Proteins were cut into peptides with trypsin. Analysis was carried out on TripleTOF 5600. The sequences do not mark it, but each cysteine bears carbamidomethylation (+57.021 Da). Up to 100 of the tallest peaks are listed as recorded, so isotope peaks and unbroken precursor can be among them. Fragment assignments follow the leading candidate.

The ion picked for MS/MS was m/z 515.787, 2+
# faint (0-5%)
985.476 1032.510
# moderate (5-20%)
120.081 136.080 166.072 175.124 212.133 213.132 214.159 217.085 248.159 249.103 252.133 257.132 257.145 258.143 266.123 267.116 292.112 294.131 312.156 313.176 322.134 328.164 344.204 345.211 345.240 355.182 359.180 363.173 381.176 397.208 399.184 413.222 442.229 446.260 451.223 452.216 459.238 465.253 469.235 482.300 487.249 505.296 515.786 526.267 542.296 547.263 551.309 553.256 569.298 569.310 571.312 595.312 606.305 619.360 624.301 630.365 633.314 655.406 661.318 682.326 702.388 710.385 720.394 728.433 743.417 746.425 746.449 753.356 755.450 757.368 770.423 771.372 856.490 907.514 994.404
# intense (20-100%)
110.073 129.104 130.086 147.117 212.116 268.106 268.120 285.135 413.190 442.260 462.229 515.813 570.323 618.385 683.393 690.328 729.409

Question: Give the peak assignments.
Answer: y5 at 505.296, y6 at 618.385, y7 at 746.449, y8^2 at 442.260, b2 at 285.135, b3 at 413.190, b4 at 526.267, b7 at 771.372, y1-17 at 130.086, y7-18 at 728.433, y7-17 at 729.409, b6-18 at 682.326, b7-18 at 753.356, prec^2 at 515.786, imm H at 110.073, imm F at 120.081

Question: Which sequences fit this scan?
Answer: {"FHQLSSAIK": "99%"}